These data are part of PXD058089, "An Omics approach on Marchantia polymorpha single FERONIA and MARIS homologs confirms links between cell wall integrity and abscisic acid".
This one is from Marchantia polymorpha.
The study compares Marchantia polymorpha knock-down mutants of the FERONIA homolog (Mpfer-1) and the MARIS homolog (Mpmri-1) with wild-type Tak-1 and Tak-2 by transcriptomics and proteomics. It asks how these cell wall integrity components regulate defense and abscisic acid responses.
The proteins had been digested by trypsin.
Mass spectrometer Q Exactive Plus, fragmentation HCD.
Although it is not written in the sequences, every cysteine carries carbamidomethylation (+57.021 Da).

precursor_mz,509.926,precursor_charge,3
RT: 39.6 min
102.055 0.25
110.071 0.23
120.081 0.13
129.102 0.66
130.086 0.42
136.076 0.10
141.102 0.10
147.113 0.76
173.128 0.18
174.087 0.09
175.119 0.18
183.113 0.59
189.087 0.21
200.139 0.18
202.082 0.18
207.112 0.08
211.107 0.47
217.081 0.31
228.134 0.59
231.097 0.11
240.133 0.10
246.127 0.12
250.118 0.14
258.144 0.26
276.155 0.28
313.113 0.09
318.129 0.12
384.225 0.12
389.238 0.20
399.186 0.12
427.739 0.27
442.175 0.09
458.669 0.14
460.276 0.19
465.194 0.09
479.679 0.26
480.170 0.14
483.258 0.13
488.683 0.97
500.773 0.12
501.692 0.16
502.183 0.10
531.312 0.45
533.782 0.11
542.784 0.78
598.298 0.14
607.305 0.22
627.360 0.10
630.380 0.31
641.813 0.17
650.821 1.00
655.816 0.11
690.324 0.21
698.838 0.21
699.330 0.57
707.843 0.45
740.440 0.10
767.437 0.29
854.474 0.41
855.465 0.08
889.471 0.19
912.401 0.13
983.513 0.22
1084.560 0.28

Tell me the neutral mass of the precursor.
1526.756 Da; that is (m/z − 1.00728) times 3.

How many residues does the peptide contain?
Its length is 14 residues.

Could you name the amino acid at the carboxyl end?
That is lysine (K).

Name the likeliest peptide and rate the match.
LNSETESHVAALEK
Match probability: 99%

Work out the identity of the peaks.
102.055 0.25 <imm. E>
110.071 0.23 <imm. H>
120.081 0.13 <n/a>
129.102 0.66 <y1-H2O>
130.086 0.42 <y1-NH3>
136.076 0.10 <n/a>
141.102 0.10 <n/a>
147.113 0.76 <y1>
173.128 0.18 <n/a>
174.087 0.09 <internal NS-CO>
175.119 0.18 <n/a>
183.113 0.59 <n/a>
189.087 0.21 <internal SE-CO>
200.139 0.18 <a2>
202.082 0.18 <internal NS>
207.112 0.08 <n/a>
211.107 0.47 <b2-NH3>
217.081 0.31 <internal SE>
228.134 0.59 <b2>
231.097 0.11 <internal ET>
240.133 0.10 <n/a>
246.127 0.12 <n/a>
250.118 0.14 <n/a>
258.144 0.26 <y2-H2O>
276.155 0.28 <y2>
313.113 0.09 <n/a>
318.129 0.12 <internal SET>
384.225 0.12 <y7(2+)>
389.238 0.20 <y3>
399.186 0.12 <n/a>
427.739 0.27 <y8(2+)>
442.175 0.09 <n/a>
458.669 0.14 <n/a>
460.276 0.19 <y4>
465.194 0.09 <n/a>
479.679 0.26 <n/a>
480.170 0.14 <n/a>
483.258 0.13 <y9-H2O(2+)>
488.683 0.97 <n/a>
500.773 0.12 <n/a>
501.692 0.16 <n/a>
502.183 0.10 <n/a>
531.312 0.45 <y5>
533.782 0.11 <y10-H2O(2+)>
542.784 0.78 <y10(2+)>
598.298 0.14 <y11-H2O(2+)>
607.305 0.22 <y11(2+)>
627.360 0.10 <n/a>
630.380 0.31 <y6>
641.813 0.17 <y12-H2O(2+)>
650.821 1.00 <y12(2+)>
655.816 0.11 <n/a>
690.324 0.21 <n/a>
698.838 0.21 <y13-H2O(2+)>
699.330 0.57 <y13-NH3(2+)>
707.843 0.45 <y13(2+)>
740.440 0.10 <n/a>
767.437 0.29 <y7>
854.474 0.41 <y8>
855.465 0.08 <n/a>
889.471 0.19 <n/a>
912.401 0.13 <n/a>
983.513 0.22 <y9>
1084.560 0.28 <y10>

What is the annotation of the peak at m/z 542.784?
m/z 542.784 is labelled y10(2+), which refers to the last 10 residues (TESHVAALEK), charge 2+.